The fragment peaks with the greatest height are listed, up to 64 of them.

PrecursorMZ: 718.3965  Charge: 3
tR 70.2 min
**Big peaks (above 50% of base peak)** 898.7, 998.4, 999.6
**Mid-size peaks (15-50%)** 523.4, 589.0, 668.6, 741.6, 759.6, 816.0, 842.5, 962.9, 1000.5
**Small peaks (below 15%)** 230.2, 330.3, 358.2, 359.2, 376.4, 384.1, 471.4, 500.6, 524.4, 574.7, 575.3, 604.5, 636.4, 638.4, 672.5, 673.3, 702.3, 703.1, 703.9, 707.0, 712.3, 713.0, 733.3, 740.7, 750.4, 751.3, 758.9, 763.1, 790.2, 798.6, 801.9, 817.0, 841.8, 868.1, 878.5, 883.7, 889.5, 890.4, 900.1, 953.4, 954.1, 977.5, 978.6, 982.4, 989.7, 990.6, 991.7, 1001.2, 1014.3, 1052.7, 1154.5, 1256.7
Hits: none found

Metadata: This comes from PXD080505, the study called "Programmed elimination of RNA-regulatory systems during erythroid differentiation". The study's record names Homo sapiens and Mus musculus. The sample: material: sorted blood reticulocytes; method: TMT multiplexed, SPS-MS3 with FAIMS; fraction: BPRP fraction 09. Digestion protease: trypsin. These are CID spectra. Fragment masses are of low resolution, good to about 0.5 m/z.